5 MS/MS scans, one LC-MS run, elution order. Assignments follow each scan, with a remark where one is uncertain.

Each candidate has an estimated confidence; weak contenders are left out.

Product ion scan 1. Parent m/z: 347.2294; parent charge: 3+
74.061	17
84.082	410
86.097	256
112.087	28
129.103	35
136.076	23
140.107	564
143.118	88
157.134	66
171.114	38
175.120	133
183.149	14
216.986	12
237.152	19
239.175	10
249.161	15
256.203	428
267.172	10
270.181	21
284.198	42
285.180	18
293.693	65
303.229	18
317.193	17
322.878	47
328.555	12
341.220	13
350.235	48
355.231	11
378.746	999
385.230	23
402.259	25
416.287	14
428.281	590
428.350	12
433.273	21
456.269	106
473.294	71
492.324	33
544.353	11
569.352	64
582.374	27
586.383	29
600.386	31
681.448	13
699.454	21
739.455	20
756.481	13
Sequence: K(+56.03)VGLIAARR
Estimated confidence: 0.85
Competing matches: none
Explained intensity: 69%; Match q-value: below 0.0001; Taxon: Homo sapiens; Order taken from the database: none
Ion assignments:
imm(L/I): 86.097
imm(R-17): 112.087
a1: 157.134
b3^2: 171.114
y1: 175.120
y4^2: 237.152
a2: 256.203
b2-17: 267.172
internal VGL: 270.181
b2: 284.198
y5-17^2: 285.180
y5^2: 293.693
b3: 341.220
y6^2: 350.235
b7^2: 355.231
y7^2: 378.746
y3-17: 385.230
y3: 402.259
y8^2: 428.281
y4-17: 456.269
y4: 473.294
y5-17: 569.352
y5: 586.383
y6: 699.454
y7-17: 739.455
y7: 756.481

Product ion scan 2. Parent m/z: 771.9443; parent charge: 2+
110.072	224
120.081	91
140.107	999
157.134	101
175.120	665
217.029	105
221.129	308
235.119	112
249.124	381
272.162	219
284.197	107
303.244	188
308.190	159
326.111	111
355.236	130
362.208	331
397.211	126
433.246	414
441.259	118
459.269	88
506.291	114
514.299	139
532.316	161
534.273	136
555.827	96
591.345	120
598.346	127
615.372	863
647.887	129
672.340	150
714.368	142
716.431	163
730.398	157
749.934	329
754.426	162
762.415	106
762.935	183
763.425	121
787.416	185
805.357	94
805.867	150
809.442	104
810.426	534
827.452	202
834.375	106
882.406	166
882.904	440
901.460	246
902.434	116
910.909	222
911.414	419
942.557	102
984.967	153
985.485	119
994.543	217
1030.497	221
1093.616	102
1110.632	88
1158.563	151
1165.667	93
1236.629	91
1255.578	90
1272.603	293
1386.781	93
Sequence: TFLAVK(+56.03)PDGVQRR
Estimated confidence: 0.90
Competing matches: none
Explained intensity: 46%; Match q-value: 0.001; Taxon: Homo sapiens; Order taken from the database: T1-F2, G9-R12
Ion assignments:
imm(F): 120.081
y1: 175.120
a2: 221.129
b2: 249.124
internal VK(+56.03): 284.197
internal AVK(+56.03): 355.236
b3: 362.208
internal K(+56.03)PD: 397.211
b4: 433.246
internal GVQR: 441.259
y8^2: 506.291
b5: 532.316
y9^2: 555.827
y10^2: 591.345
y5-17: 598.346
y5: 615.372
y11^2: 647.887
b6: 716.431
y6: 730.398
precursor-18^2: 762.935
precursor-17^2: 763.425
y7-18: 809.442
y7-17: 810.426
y7: 827.452
y8-17: 994.543
y9-17: 1093.616

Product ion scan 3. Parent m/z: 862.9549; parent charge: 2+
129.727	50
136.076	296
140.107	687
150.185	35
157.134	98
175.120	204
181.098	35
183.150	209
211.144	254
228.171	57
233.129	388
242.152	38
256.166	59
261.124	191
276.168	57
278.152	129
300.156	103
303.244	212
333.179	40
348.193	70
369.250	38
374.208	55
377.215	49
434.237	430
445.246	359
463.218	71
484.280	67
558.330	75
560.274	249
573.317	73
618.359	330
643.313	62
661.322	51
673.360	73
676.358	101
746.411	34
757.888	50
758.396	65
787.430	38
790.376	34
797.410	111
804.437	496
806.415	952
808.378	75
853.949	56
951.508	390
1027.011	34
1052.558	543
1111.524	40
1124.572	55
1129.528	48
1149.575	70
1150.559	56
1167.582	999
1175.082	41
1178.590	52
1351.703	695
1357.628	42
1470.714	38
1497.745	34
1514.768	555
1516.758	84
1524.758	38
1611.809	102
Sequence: IPYK(+56.03)DTFWK(+56.03)GTTR
Estimated confidence: 0.90
Competing matches: none
Explained intensity: 79%; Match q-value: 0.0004; Taxon: Homo sapiens; Order taken from the database: none
Ion assignments:
imm(Y): 136.076
y1: 175.120
a2: 183.150
b2: 211.144
internal PY-28: 233.129
internal K(+56.03)G: 242.152
internal PY: 261.124
y2: 276.168
internal K(+56.03)D: 300.156
internal YK(+56.03): 348.193
b3: 374.208
y3: 377.215
y4: 434.237
internal PYK(+56.03): 445.246
internal YK(+56.03)D: 463.218
b4: 558.330
internal PYK(+56.03)D: 560.274
y5: 618.359
internal PYK(+56.03)DT: 661.322
b5: 673.360
y10^2: 676.358
y11^2: 757.888
y11^2+i: 758.396
y12-18^2: 797.410
y6: 804.437
y12^2: 806.415
precursor-18^2: 853.949
y7: 951.508
y8: 1052.558
y9-18: 1149.575
y9-17: 1150.559
y9: 1167.582
y10: 1351.703
y11-17: 1497.745
y11: 1514.768
y12: 1611.809

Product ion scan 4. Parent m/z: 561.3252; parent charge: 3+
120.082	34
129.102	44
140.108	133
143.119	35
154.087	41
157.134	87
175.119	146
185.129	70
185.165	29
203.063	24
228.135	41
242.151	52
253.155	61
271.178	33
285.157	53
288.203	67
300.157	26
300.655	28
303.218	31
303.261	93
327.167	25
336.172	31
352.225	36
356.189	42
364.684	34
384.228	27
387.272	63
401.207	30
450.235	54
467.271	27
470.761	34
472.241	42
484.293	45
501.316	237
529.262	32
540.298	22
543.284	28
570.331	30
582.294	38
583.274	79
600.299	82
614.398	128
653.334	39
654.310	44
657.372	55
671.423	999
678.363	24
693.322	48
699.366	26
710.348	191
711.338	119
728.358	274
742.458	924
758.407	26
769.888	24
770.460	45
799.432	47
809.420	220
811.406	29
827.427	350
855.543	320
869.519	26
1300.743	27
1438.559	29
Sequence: QATK(+56.03)DAGVIAGLNVLR
Estimated confidence: 0.75
Competing matches: none
Ion assignments:
internal IA-28: 157.134
y1: 175.119
internal IA: 185.129
internal LN: 228.135
internal IAG: 242.151
y2-17: 271.178
internal GLN: 285.157
y2: 288.203
internal K(+56.03)D: 300.157
b5^2: 300.655
b6-18^2: 327.167
b6^2: 336.172
b7^2: 364.684
y3: 387.272
internal TK(+56.03)D: 401.207
b9^2: 470.761
internal ATK(+56.03)D: 472.241
y4-17: 484.293
y4: 501.316
b5-18: 582.294
b5-17: 583.274
b5: 600.299
y5: 614.398
b6-17: 654.310
y6: 671.423
b7-18: 710.348
b7-17: 711.338
b7: 728.358
y7: 742.458
a8: 799.432
b8-18: 809.420
b8: 827.427
y8: 855.543

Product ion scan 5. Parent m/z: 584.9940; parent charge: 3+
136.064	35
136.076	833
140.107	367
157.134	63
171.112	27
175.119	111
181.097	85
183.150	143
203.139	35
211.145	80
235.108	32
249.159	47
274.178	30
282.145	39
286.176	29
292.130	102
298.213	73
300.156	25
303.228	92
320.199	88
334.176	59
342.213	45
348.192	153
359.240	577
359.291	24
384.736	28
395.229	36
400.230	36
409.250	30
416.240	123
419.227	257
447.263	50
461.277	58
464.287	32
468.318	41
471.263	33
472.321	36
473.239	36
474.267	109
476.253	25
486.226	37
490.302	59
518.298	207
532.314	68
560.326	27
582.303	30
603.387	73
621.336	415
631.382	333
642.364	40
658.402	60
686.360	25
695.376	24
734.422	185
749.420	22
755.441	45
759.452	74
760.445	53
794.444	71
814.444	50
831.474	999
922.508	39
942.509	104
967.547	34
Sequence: K(+56.03)YAVLYQPLFDK(+56.03)R
Estimated confidence: 0.85
Competing matches: none
Explained intensity: 76%; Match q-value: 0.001; Taxon: Homo sapiens; Order taken from the database: K1-Y2
Ion assignments:
imm(Y): 136.076
a1: 157.134
internal AV: 171.112
y1: 175.119
internal PL-28: 183.150
internal PL: 211.145
internal YA: 235.108
internal YQ: 292.130
internal DK(+56.03): 300.156
a2: 320.199
internal YAV: 334.176
y2-17: 342.213
b2: 348.192
y2: 359.240
y6^2: 416.240
b3: 419.227
internal YAVL: 447.263
y7-18^2: 471.263
internal PLFD: 473.239
y3: 474.267
a4: 490.302
b4: 518.298
a5: 603.387
y4: 621.336
b5: 631.382
y5: 734.422
b6: 794.444
y6-17: 814.444
y6: 831.474
b7: 922.508
y7-17: 942.509

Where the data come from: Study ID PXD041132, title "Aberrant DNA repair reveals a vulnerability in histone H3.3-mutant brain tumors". The specimen is from Homo sapiens. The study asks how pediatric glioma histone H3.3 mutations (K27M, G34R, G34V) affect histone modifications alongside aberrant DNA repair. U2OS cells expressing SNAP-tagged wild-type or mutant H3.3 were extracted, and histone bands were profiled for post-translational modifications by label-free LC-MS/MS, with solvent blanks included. The sample: strain: U2OS; material: cells (histone gel bands from total extract). Proteolysis was carried out with trypsin. Acquired on Q Exactive HF with HCD.